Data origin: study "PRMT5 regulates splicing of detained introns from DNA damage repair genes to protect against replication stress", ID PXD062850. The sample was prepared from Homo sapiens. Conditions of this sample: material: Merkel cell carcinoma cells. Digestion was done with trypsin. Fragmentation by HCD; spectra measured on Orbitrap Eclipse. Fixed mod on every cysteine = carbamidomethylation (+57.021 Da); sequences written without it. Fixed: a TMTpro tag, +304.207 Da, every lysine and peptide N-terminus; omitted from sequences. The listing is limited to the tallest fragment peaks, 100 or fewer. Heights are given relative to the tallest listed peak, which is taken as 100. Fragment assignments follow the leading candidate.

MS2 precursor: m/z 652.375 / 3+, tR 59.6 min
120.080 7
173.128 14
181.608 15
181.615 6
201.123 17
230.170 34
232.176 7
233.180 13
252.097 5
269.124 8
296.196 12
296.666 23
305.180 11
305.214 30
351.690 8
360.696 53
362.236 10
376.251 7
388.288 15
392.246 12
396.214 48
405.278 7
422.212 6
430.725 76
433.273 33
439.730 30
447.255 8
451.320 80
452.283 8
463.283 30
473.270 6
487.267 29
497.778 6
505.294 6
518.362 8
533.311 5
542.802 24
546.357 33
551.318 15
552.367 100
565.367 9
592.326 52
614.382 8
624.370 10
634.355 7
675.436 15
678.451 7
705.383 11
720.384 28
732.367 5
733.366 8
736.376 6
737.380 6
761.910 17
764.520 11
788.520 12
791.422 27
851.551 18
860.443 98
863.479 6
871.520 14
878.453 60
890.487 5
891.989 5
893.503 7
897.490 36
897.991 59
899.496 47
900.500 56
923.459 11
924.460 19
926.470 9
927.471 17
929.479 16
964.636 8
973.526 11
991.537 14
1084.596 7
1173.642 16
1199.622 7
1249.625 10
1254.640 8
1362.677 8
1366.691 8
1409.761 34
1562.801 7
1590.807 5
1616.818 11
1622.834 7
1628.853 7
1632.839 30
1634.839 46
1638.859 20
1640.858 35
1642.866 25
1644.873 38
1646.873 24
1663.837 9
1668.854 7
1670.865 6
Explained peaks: nothing assigned
Match: no reliable match